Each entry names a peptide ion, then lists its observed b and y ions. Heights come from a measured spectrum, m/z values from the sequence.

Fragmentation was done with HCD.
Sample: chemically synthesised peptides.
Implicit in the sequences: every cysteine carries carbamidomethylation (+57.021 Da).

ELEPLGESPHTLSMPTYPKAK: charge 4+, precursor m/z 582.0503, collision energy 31
m/z 147.1128 intensité 60 <y(1)>
m/z 218.1499 intensité 120 <y(2)>
m/z 222.1525 intensité 40 <y(4)²⁺>
m/z 243.1339 intensité 480 <b(2)>
m/z 346.2449 intensité 60 <y(3)>
m/z 372.1765 intensité 100 <b(3)>
m/z 402.7343 intensité 759 <y(7)²⁺>
m/z 443.2976 intensité 899 <y(4)>
m/z 468.2546 intensité 60 <y(8)²⁺>
m/z 582.3134 intensité 460 <b(5)>
m/z 606.3610 intensité 230 <y(5)>
m/z 618.8365 intensité 40 <y(11)²⁺>
m/z 619.6573 intensité 60 <y(17)³⁺>
m/z 652.0083 intensité 390 <y(18)³⁺>
m/z 652.3301 intensité 440 <b(12)²⁺>
m/z 687.3659 intensité 140 <y(12)²⁺>
m/z 707.4086 intensité 270 <y(6)>
m/z 735.8923 intensité 180 <y(13)²⁺>
m/z 779.4083 intensité 190 <y(14)²⁺>
m/z 804.4614 intensité 999 <y(7)>
m/z 843.9296 intensité 60 <y(15)²⁺>
m/z 872.4404 intensité 699 <y(16)²⁺>
m/z 928.9824 intensité 390 <y(17)²⁺>
m/z 935.5019 intensité 150 <y(8)>
m/z 1022.5339 intensité 290 <y(9)>
m/z 1135.6180 intensité 120 <y(10)>
m/z 1236.6656 intensité 80 <y(11)>

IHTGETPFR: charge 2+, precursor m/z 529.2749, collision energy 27
m/z 175.1190 intensité 40 <y(1)>
m/z 251.1503 intensité 619 <b(2)>
m/z 322.1874 intensité 10 <y(2)>
m/z 352.1979 intensité 100 <b(3)>
m/z 419.2401 intensité 20 <y(3)>
m/z 472.7329 intensité 559 <y(8)²⁺>
m/z 649.3304 intensité 10 <y(5)>
m/z 706.3519 intensité 260 <y(6)>
m/z 807.3995 intensité 999 <y(7)>

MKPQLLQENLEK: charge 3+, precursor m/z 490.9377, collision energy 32
m/z 147.1128 intensité 240 <y(1)>
m/z 260.1427 intensité 180 <b(2)>
m/z 276.1554 intensité 250 <y(2)>
m/z 299.6727 intensité 70 <b(5)²⁺>
m/z 380.6954 intensité 20 <y(6)²⁺>
m/z 389.2395 intensité 180 <y(3)>
m/z 437.2375 intensité 20 <y(7)²⁺>
m/z 485.2541 intensité 230 <b(4)>
m/z 503.2824 intensité 390 <y(4)>
m/z 598.3381 intensité 549 <b(5)>
m/z 606.3351 intensité 170 <y(10)²⁺>
m/z 632.3250 intensité 719 <y(5)>
m/z 670.3826 intensité 290 <y(11)²⁺>
m/z 711.4222 intensité 90 <b(6)>
m/z 760.3835 intensité 999 <y(6)>
m/z 873.4677 intensité 360 <y(7)>
m/z 968.5234 intensité 20 <b(8)>
m/z 986.5517 intensité 190 <y(8)>
m/z 1114.6102 intensité 30 <y(9)>
m/z 1211.6631 intensité 20 <y(10)>

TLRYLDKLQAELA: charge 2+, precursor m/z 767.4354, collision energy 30
m/z 203.1390 intensité 227 <y(2)>
m/z 215.1390 intensité 136 <b(2)>
m/z 371.2401 intensité 272 <b(3)>
m/z 445.7584 intensité 91 <b(7)²⁺>
m/z 502.3004 intensité 182 <b(8)²⁺>
m/z 531.2773 intensité 91 <y(5)>
m/z 534.3035 intensité 91 <b(4)>
m/z 566.3297 intensité 363 <b(9)²⁺>
m/z 601.8482 intensité 363 <b(10)²⁺>
m/z 644.3614 intensité 136 <y(6)>
m/z 647.3875 intensité 363 <b(5)>
m/z 666.3695 intensité 999 <b(11)²⁺>
m/z 722.9116 intensité 999 <b(12)²⁺>
m/z 762.4145 intensité 818 <b(6)>
m/z 772.4564 intensité 136 <y(7)>
m/z 890.5094 intensité 363 <b(7)>
m/z 1003.5935 intensité 363 <b(8)>
m/z 1131.6521 intensité 182 <b(9)>
m/z 1202.6892 intensité 91 <b(10)>

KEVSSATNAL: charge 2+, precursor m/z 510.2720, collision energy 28
m/z 132.1019 intensité 549 <y(1)>
m/z 203.1390 intensité 360 <y(2)>
m/z 258.1448 intensité 60 <b(2)>
m/z 317.1819 intensité 50 <y(3)>
m/z 352.1847 intensité 50 <b(7)²⁺>
m/z 357.2133 intensité 310 <b(3)>
m/z 409.2061 intensité 90 <b(8)²⁺>
m/z 444.2453 intensité 90 <b(4)>
m/z 444.7247 intensité 380 <b(9)²⁺>
m/z 531.2773 intensité 110 <b(5)>
m/z 602.3144 intensité 440 <b(6)>
m/z 703.3621 intensité 350 <b(7)>
m/z 817.4050 intensité 999 <b(8)>
m/z 888.4421 intensité 679 <b(9)>

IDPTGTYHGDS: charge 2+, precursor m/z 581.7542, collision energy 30
m/z 229.1183 intensité 180 <b(2)>
m/z 467.6987 intensité 999 <y(9)²⁺>
m/z 525.2122 intensité 40 <y(10)²⁺>
m/z 578.2205 intensité 30 <y(5)>
m/z 736.2897 intensité 220 <y(7)>
m/z 837.3373 intensité 200 <y(8)>
m/z 934.3901 intensité 330 <y(9)>
m/z 1049.4170 intensité 70 <y(10)>

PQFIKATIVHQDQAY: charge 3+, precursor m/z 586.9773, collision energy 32
m/z 182.0812 intensité 999 <y(1)>
m/z 226.1186 intensité 440 <b(2)>
m/z 253.1183 intensité 180 <y(2)>
m/z 343.2052 intensité 30 <b(6)²⁺>
m/z 373.1870 intensité 310 <b(3)>
m/z 393.7291 intensité 20 <b(7)²⁺>
m/z 486.2711 intensité 120 <b(4)>
m/z 568.3348 intensité 70 <b(10)²⁺>
m/z 614.3661 intensité 30 <b(5)>
m/z 632.3641 intensité 80 <b(11)²⁺>
m/z 685.4032 intensité 30 <b(6)>
m/z 689.8775 intensité 270 <b(12)²⁺>
m/z 753.9068 intensité 230 <b(13)²⁺>
m/z 761.3213 intensité 20 <y(6)>
m/z 767.4066 intensité 50 <y(13)²⁺>
m/z 786.4509 intensité 20 <b(7)>
m/z 789.4254 intensité 90 <b(14)²⁺>
m/z 899.5349 intensité 20 <b(8)>
m/z 998.6033 intensité 40 <b(9)>
m/z 1135.6622 intensité 30 <b(10)>

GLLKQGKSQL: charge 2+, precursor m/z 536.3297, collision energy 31
m/z 132.1019 intensité 140 <y(1)>
m/z 171.1128 intensité 549 <b(2)>
m/z 260.1605 intensité 220 <y(2)>
m/z 284.1969 intensité 380 <b(3)>
m/z 347.1925 intensité 210 <y(3)>
m/z 394.7349 intensité 729 <y(7)²⁺>
m/z 412.2918 intensité 170 <b(4)>
m/z 451.2769 intensité 919 <y(8)²⁺>
m/z 470.7823 intensité 579 <b(9)²⁺>
m/z 475.2875 intensité 80 <y(4)>
m/z 507.8189 intensité 100 <y(9)²⁺>
m/z 532.3090 intensité 629 <y(5)>
m/z 540.3504 intensité 260 <b(5)>
m/z 597.3719 intensité 110 <b(6)>
m/z 660.3675 intensité 769 <y(6)>
m/z 725.4669 intensité 380 <b(7)>
m/z 788.4625 intensité 999 <y(7)>
m/z 812.4988 intensité 170 <b(8)>
m/z 901.5466 intensité 330 <y(8)>

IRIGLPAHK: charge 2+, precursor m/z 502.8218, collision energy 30
m/z 147.1128 intensité 260 <y(1)>
m/z 270.1924 intensité 50 <b(2)>
m/z 284.1717 intensité 230 <y(2)>
m/z 325.7210 intensité 40 <b(6)²⁺>
m/z 355.2088 intensité 20 <y(3)>
m/z 361.2396 intensité 20 <b(7)²⁺>
m/z 429.7690 intensité 310 <b(8)²⁺>
m/z 440.2980 intensité 20 <b(4)>
m/z 452.2616 intensité 120 <y(4)>
m/z 553.3820 intensité 220 <b(5)>
m/z 622.3671 intensité 20 <y(6)>
m/z 650.4348 intensité 30 <b(6)>
m/z 721.4719 intensité 999 <b(7)>
m/z 735.4512 intensité 70 <y(7)>
m/z 858.5308 intensité 300 <b(8)>

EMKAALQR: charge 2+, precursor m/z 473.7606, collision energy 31
m/z 175.1190 intensité 130 <y(1)>
m/z 261.0904 intensité 20 <b(2)>
m/z 303.1775 intensité 90 <y(2)>
m/z 343.7190 intensité 310 <y(6)²⁺>
m/z 409.2393 intensité 130 <y(7)²⁺>
m/z 416.2616 intensité 180 <y(3)>
m/z 460.2224 intensité 40 <b(4)>
m/z 487.2987 intensité 539 <y(4)>
m/z 558.3358 intensité 999 <y(5)>
m/z 686.4308 intensité 350 <y(6)>
m/z 817.4713 intensité 20 <y(7)>

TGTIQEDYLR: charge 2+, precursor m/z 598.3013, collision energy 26
m/z 159.0764 intensité 120 <b(2)>
m/z 175.1190 intensité 90 <y(1)>
m/z 260.1241 intensité 410 <b(3)>
m/z 288.2030 intensité 50 <y(2)>
m/z 373.2082 intensité 110 <b(4)>
m/z 412.2009 intensité 110 <y(6)²⁺>
m/z 451.2664 intensité 110 <y(3)>
m/z 468.7429 intensité 160 <y(7)²⁺>
m/z 501.2667 intensité 60 <b(5)>
m/z 519.2667 intensité 110 <y(8)²⁺>
m/z 547.7775 intensité 40 <y(9)²⁺>
m/z 566.2933 intensité 200 <y(4)>
m/z 630.3093 intensité 20 <b(6)>
m/z 695.3359 intensité 500 <y(5)>
m/z 745.3363 intensité 20 <b(7)>
m/z 823.3945 intensité 999 <y(6)>
m/z 936.4785 intensité 280 <y(7)>
m/z 1037.5262 intensité 70 <y(8)>
m/z 1094.5476 intensité 30 <y(9)>

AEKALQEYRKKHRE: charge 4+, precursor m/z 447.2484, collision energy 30
m/z 148.0604 intensité 110 <y(1)>
m/z 201.0870 intensité 190 <b(2)>
m/z 221.1139 intensité 30 <y(3)²⁺>
m/z 329.1819 intensité 40 <b(3)>
m/z 339.5298 intensité 260 <y(7)³⁺>
m/z 382.5440 intensité 30 <y(8)³⁺>
m/z 400.2191 intensité 120 <b(4)>
m/z 441.2205 intensité 80 <y(3)>
m/z 462.9249 intensité 100 <y(10)³⁺>
m/z 486.6039 intensité 350 <y(11)³⁺>
m/z 508.7910 intensité 440 <y(7)²⁺>
m/z 513.3031 intensité 80 <b(5)>
m/z 529.3022 intensité 999 <y(12)³⁺>
m/z 572.3164 intensité 250 <y(13)³⁺>
m/z 573.3123 intensité 679 <y(8)²⁺>
m/z 637.3416 intensité 549 <y(9)²⁺>
m/z 693.8837 intensité 290 <y(10)²⁺>
m/z 729.4022 intensité 629 <y(11)²⁺>